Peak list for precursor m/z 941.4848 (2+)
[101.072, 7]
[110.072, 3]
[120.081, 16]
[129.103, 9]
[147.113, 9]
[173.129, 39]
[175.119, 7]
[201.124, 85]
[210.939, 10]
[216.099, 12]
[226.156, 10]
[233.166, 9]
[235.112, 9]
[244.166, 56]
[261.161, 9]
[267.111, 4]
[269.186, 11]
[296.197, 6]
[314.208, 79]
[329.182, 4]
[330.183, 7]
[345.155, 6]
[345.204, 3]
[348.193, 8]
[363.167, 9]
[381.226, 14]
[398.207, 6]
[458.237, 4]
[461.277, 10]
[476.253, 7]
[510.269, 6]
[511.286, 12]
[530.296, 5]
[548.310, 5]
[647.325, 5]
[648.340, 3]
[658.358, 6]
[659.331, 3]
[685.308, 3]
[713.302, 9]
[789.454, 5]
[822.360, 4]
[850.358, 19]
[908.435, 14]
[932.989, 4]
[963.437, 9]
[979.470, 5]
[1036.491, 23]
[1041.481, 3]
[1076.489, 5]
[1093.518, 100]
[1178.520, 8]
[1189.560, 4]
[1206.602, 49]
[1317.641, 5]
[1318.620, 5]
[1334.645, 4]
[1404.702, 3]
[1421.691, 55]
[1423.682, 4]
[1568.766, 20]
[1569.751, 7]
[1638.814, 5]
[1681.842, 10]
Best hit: SLLFSQLGGAFNHEHPK
Estimated probability: 0.99
Modifications: none | Calculated monoisotopic mass: 1880.9533 Da | Precursor error: +0.9 ppm | Explained intensity: 84% | Bonds covered: 14 of 16 | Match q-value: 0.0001 | Protein: UDP-N-acetylmuramoyl-L-alanyl-D-glutamate--2,6-diaminopimelate ligase (murE, Q03523) | Residues: 219-235 | Taxon: Bacillus subtilis | Neutral mass: 1880.955 Da
Labelled peaks: 101.072 -> imm(Q) | 110.072 -> imm(H) | 120.081 -> imm(F) | 129.103 -> y1-18 | 147.113 -> y1 | 173.129 -> a2 | 201.124 -> b2 | 216.099 -> int SQ | 226.156 -> y2-18 | 233.166 -> int LF-28 | 244.166 -> y2 | 261.161 -> int LF | 267.111 -> int HE | 296.197 -> b3-18 | 314.208 -> b3 | 329.182 -> int SQL | 330.183 -> int LFS-18 | 345.155 -> int FSQ-18 | 348.193 -> int LFS | 363.167 -> int FSQ | 381.226 -> y3 | 461.277 -> b4 | 476.253 -> int LFSQ | 510.269 -> y4 | 530.296 -> b5-18 | 548.310 -> b5 | 647.325 -> y5 | 658.358 -> b6-18 | 659.331 -> b6-17 | 789.454 -> b7 | 908.435 -> y7 | 979.470 -> y8 | 1036.491 -> y9 | 1076.489 -> y10-17 | 1093.518 -> y10 | 1189.560 -> y11-17 | 1206.602 -> y11 | 1317.641 -> y12-17 | 1334.645 -> y12 | 1421.691 -> y13 | 1568.766 -> y14 | 1638.814 -> b15 | 1681.842 -> y15

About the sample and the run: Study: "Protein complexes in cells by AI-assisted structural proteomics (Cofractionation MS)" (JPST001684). The biological material was derived from Bacillus subtilis subsp. subtilis str. 168. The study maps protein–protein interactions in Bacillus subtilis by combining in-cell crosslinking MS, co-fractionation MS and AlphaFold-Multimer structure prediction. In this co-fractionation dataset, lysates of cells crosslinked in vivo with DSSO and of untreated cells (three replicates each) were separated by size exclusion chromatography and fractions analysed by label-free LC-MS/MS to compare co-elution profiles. Sample details: strain: 168. Proteins were proteolysed with trypsin. Which instrument? Q Exactive.